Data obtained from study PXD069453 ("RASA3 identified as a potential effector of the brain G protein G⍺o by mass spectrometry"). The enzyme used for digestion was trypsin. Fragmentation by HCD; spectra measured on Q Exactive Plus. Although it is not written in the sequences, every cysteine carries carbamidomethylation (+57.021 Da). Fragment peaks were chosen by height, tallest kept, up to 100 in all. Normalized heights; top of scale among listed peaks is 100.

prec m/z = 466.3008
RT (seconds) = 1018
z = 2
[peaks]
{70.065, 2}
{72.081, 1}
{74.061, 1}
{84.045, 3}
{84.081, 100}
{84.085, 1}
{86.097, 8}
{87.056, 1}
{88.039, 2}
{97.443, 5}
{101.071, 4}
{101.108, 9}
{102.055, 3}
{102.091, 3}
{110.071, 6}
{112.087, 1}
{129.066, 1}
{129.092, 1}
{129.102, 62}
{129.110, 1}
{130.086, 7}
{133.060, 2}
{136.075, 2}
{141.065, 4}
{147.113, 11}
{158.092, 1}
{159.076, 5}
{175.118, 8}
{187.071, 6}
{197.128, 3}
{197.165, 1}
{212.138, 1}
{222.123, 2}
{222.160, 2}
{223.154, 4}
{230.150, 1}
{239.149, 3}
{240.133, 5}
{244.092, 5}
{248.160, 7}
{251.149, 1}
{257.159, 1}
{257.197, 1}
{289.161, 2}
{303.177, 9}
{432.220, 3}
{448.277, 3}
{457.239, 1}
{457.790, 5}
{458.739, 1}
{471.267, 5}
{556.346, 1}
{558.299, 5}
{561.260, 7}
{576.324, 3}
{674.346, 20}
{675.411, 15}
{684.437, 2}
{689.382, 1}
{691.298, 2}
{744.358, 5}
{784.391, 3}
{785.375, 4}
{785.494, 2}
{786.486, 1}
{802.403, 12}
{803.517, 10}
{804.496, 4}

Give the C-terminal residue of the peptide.
Lysine, i.e. K.

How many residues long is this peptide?
A total of 8 residues.

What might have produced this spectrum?
KKVQSLTK (very strong)

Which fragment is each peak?
72.081 V immonium, 74.061 T immonium, 84.045 Q-NH3 immonium, 84.081 K-NH3 immonium, 86.097 L/I immonium, 101.071 Q immonium, 101.108 a1, 129.102 y1-H2O, 130.086 y1-NH3, 147.113 y1, 230.150 y2-H2O, 248.160 y2, 257.197 b2, 448.277 y4, 457.790 precursor-NH3(2+), 576.324 y5, 675.411 y6, 684.437 b6, 785.494 b7, 786.486 y7-NH3

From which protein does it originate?
Excitatory amino acid transporter 1 (Slc1a3, P56564), residues 31 to 38.

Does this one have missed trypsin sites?
2, located after K1 and K2.